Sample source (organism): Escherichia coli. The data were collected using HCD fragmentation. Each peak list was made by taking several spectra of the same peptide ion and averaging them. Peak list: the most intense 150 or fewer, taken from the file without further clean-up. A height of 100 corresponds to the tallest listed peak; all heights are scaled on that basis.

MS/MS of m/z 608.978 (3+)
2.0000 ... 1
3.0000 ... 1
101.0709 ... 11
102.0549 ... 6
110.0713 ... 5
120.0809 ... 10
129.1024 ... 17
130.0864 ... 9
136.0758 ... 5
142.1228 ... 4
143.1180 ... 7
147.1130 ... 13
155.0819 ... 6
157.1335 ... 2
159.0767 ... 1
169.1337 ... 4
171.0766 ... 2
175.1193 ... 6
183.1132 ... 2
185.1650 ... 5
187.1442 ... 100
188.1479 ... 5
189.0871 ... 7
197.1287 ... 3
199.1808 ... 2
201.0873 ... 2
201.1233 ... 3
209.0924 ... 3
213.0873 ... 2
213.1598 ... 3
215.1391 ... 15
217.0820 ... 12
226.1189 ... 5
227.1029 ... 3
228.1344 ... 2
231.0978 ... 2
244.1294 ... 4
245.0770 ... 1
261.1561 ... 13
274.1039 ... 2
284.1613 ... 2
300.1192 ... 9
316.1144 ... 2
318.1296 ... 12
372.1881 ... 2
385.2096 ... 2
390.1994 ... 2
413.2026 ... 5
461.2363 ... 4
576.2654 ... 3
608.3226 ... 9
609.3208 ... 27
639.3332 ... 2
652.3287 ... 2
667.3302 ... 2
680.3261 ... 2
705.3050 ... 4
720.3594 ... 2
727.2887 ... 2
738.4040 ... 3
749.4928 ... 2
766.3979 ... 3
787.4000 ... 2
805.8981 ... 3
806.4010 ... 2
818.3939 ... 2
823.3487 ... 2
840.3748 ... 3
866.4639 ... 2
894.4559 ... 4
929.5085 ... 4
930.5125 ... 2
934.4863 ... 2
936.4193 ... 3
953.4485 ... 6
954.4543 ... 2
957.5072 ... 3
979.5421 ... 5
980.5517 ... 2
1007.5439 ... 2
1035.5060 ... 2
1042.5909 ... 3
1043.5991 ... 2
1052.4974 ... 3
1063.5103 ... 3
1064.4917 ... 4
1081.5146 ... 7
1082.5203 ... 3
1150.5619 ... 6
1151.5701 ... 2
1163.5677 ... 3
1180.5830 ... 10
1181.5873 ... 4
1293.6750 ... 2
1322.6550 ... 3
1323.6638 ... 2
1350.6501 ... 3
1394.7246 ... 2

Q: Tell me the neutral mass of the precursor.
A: 1823.912 Da; that is (m/z − 1.00728) times 3.

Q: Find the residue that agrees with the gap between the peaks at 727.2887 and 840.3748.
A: The gap amounts to 113.0861; the matching residue is leucine or isoleucine (L/I) at residue mass 113.0841.

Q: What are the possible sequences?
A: TLSETIVQLIEDAENK with a sodium ion in place of a proton (+21.982 Da) (unlocalised)
Match confidence: 99%

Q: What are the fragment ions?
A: a(2) 187.1442; y(1)-H2O 129.1024; b(2) 215.1391; y(2) 261.1561; y(1) 147.1130; int SE 217.0820; int SET 318.1296; imm(Q) 101.0709; y(10) 1180.5830; y(1)-NH3 130.0864; int SET-H2O 300.1192; y(9) 1081.5146; int SE-CO 189.0871; y(8) 953.4485; imm(E) 102.0549; a(2)+i 188.1479; int IV-CO 185.1650; b(4)-H2O 413.2026; y(9)-NH3 1064.4917; y(4) 461.2363; y(2)-NH3 244.1294; y(10)+i 1181.5873; y(7) 840.3748; y(5) 576.2654; y(14)(2+) 805.8981; y(10)-NH3 1163.5677; b(2)-H2O 197.1287; y(9)-H2O 1063.5103; y(9)+i 1082.5203; int IV 213.1598; int LS 201.1233; y(8)+i 954.4543; y(14)(2+)+i 806.4010; y(3)-H2O 372.1881; int VQ 228.1344; y(11) 1293.6750; y(6) 727.2887; y(12) 1394.7246; int DAE 316.1144; y(3) 390.1994; y(7)-NH3 823.3487; int ET-H2O 213.0873; int AE 201.0873; b(3)-H2O 284.1613; int LS-H2O 183.1132; int ET 231.0978

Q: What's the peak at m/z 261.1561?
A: The ion y(2) accounts for m/z 261.1561: the last 2 residues (NK), charge 1+.

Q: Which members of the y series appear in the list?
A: y1, y2, y3, y4, y5, y6, y7, y8, y9, y10, y11, y12 and y14.

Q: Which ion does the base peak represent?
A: Ion: a(2). m/z: 187.1442. Corresponds to the first 2 residues (TL), charge 1+, minus CO.